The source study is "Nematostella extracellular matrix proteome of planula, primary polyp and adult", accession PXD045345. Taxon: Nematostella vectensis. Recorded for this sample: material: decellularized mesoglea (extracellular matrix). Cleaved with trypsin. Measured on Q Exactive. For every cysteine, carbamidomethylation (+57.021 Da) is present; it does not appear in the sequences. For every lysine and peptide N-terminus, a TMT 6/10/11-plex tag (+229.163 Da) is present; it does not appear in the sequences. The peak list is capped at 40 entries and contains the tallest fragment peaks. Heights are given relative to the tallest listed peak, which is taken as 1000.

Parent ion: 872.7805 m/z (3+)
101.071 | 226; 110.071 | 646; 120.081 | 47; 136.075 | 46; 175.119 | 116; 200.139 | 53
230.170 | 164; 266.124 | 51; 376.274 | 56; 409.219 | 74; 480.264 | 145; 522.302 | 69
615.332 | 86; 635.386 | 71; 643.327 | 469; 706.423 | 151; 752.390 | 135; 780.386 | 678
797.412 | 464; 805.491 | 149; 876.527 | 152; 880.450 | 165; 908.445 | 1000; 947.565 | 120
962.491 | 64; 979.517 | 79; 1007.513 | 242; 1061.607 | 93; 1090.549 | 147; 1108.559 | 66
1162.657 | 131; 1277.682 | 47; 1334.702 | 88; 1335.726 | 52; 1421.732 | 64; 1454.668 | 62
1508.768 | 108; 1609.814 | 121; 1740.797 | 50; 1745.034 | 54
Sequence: SYYHQVTSSGDTNAAVALLFSR
How sure: 99%
Modified residues: only the fixed ones
Chemical formula: C113[13C]4H179N30[15N]O37
Theoretical neutral mass: 2615.3183 Da
Mass error: +0.5 ppm
Explained intensity: 89%
Bond coverage: 19 of 21
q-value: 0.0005
Neutral mass: 2615.320 Da
Residues whose order the peaks leave open: S1-Y2, F20-S21
Peak identities: 908.445 -> b5 | 780.386 -> b4 | 110.071 -> imm. H | 643.327 -> b3 | 1007.513 -> b6 | 101.071 -> imm. Q | 880.450 -> a5 | 230.170 -> cleaved tag | 876.527 -> y8 | 706.423 -> y6 | 805.491 -> y7 | 1090.549 -> b7-H2O | 480.264 -> b2 | 752.390 -> a4 | 1162.657 -> y11 | 1609.814 -> y16 | 947.565 -> y9 | 175.119 -> y1 | 1508.768 -> y15 | 1061.607 -> y10 | 1334.702 -> y13 | 615.332 -> a3 | 979.517 -> a6 | 409.219 -> y3 | 635.386 -> y5 | 522.302 -> y4 | 1108.559 -> b7 | 1421.732 -> y14 | 1454.668 -> b11 | 266.124 -> internal HQ | 1740.797 -> b14 | 1277.682 -> y12 | 120.081 -> imm. F | 136.075 -> imm. Y